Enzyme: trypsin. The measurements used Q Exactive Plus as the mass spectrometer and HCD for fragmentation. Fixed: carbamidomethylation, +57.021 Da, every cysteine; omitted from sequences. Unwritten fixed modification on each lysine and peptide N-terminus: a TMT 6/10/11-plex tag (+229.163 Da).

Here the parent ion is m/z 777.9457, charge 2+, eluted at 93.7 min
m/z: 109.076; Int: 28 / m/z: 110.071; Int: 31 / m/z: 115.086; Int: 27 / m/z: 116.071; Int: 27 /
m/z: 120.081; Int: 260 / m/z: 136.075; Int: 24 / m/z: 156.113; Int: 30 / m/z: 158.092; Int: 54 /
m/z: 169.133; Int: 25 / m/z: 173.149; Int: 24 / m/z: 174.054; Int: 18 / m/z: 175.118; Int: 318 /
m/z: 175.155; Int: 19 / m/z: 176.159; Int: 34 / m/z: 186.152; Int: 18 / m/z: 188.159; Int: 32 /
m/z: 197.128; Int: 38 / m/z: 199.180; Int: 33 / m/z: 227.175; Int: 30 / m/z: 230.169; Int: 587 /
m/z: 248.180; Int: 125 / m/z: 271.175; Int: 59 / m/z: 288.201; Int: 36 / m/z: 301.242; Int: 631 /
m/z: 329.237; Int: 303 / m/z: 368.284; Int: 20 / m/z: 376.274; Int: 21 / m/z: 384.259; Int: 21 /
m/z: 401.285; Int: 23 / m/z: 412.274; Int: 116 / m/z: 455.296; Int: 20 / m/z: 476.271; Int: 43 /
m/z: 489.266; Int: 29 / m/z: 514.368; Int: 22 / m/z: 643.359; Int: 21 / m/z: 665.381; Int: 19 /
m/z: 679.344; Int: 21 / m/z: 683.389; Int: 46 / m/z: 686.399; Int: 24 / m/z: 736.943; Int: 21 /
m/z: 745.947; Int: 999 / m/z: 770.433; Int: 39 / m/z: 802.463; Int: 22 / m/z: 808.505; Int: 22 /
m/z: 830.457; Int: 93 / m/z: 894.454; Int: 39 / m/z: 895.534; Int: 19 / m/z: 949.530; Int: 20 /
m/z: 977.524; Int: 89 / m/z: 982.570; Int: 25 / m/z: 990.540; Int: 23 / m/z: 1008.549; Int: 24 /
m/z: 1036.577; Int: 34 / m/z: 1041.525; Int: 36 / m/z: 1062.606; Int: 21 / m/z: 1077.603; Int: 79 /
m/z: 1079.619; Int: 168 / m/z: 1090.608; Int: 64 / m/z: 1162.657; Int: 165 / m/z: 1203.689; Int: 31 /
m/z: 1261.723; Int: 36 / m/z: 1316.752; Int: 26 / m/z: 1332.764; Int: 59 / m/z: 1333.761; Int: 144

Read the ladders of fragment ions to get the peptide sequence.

Taking the precursor at m/z 777.9457 with its charge of 2+, we get a neutral mass of 1553.877 Da.

y ladder from the C-terminus, baseline water + proton = 19.018:
y1 175.118: +156.100 = R
y2 288.201: +113.083 = L/I
y3 401.285: +113.084 = L/I
y4 514.368: +113.083 = L/I
y6 808.505: +294.137 = perhaps F + F
y7 895.534: +87.029 = S
y8 982.570: +87.036 = S
y9 1079.619: +97.049 = P
MH+ exceeds the last y ion by 475.27, corresponding to perhaps M(+15.99) + V, after taking off the terminal +229.16 (order unknown)

The b ions, taken from the N-terminus, build up from a proton (1.007):
b1 329.237: +328.230 = V with the terminal +229.16
b2 476.271: +147.034 = M(+15.99)
b 894.454: +418.183 = unidentified residues
b 1041.525: +147.071 = F

Joining the ladders at b 894.454 and y 808.505: 147.07 = F

Record: peptide VM(ox)PSSFFLLLR, matched; mass 1553.884 Da, calculated. The steps do not tell L from I, so the letters chosen there are not shown by the ladders.

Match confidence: 0.99
Assigned peaks: 120.08 -> imm(F) | 158.09 -> y_1-NH3 | 175.12 -> y_1 | 230.17 -> intact tag | 271.18 -> y_2-NH3 | 288.20 -> y_2 | 301.24 -> a_1 | 329.24 -> b_1 | 384.26 -> y_3-NH3 | 401.29 -> y_3 | 412.27 -> b_2-CH4SO | 476.27 -> b_2 | 514.37 -> y_4 | 679.34 -> internal-PSSFFL | 683.39 -> b_5-CH4SO | 745.95 -> prec-CH4SO^2 | 808.51 -> y_6 | 830.46 -> b_6-CH4SO | 894.45 -> b_6 | 895.53 -> y_7 | 977.52 -> b_7-CH4SO | 982.57 -> y_8 | 1041.53 -> b_7 | 1079.62 -> y_9 | 1090.61 -> b_8-CH4SO | 1162.66 -> y_10-CH4SO | 1203.69 -> b_9-CH4SO